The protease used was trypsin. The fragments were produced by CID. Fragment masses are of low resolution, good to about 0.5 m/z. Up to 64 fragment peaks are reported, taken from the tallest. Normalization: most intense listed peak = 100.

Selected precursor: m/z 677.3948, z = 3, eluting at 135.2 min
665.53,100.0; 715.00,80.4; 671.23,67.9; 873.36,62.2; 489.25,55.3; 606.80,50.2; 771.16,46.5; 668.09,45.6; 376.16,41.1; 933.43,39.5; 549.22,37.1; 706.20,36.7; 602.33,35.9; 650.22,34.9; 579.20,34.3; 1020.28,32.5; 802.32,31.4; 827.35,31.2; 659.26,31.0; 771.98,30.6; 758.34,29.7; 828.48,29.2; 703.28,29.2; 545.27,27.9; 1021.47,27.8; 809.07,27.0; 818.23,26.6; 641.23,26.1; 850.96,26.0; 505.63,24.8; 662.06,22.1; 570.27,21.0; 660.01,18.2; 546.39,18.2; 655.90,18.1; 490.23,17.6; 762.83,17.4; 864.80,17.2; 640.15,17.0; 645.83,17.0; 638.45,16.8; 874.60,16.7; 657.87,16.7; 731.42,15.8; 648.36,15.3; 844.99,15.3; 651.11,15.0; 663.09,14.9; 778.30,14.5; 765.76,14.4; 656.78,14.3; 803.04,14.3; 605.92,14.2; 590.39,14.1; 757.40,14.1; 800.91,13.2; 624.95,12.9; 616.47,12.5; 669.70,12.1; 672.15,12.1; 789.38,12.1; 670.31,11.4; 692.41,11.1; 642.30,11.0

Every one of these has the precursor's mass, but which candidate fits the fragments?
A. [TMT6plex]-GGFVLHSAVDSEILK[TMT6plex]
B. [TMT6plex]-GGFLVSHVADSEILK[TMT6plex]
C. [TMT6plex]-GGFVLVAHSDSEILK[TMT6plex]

[TMT6plex]-GGFVLVAHSDSEILK[TMT6plex] (C). Matched b and y ions by option: 13 for A, 12 for B and 18 for C.

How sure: 0.99
Peak assignments:
715.00	b12++
671.23	parent-H2O+++
873.36	b7
489.25	y2
606.80	b10++
771.16	b13++
376.16	y1
933.43	y6
549.22	b9++
602.33	y3
650.22	b11++
579.20	y8++
802.32	b6
703.28	b5
641.23	b11-H2O++
505.63	b8++
490.23	y2 isotope
731.42	y4